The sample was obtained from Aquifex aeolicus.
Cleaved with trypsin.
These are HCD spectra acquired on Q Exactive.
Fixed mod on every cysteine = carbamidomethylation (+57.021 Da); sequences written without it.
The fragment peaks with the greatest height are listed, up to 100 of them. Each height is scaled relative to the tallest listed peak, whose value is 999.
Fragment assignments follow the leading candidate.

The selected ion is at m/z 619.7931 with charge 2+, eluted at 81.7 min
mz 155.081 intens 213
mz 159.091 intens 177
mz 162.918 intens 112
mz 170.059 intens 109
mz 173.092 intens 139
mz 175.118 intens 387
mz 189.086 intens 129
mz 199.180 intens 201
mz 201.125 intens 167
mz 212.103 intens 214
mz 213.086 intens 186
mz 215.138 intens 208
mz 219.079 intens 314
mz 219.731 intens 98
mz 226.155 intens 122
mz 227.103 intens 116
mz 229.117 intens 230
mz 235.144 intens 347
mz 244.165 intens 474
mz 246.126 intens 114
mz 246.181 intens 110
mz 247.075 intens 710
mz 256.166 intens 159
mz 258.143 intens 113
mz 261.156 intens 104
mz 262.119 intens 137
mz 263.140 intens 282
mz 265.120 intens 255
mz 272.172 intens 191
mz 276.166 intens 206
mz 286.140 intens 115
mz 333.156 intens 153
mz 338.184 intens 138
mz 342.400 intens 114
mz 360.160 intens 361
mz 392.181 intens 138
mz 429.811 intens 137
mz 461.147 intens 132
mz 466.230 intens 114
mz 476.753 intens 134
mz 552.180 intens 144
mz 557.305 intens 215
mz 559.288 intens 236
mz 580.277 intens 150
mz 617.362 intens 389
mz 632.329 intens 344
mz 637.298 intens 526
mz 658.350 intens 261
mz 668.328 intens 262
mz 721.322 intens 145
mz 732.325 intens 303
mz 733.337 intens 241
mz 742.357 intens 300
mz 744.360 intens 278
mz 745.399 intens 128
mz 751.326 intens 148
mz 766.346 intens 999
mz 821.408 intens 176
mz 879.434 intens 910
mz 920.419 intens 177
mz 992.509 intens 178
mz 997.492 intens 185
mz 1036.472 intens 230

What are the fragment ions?
m/z 175.118: y1 +R
m/z 338.184: y2 +Y
m/z 580.277: y5 +NAG
m/z 637.298: y6 +G
m/z 766.346: y7 +E
m/z 879.434: y8 +I
m/z 992.509: y9 +I
m/z 247.075: b2 +MD
m/z 360.160: b3 +I
m/z 219.079: a2

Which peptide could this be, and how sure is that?
1) MDIIEGNAGYR (99%)

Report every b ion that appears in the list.
b2 and b3.

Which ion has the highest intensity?
Peak m/z 766.346 -> y7: the last 7 residues (EGNAGYR), charge 1+.

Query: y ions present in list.
y1, y2, y5, y6, y7, y8 and y9.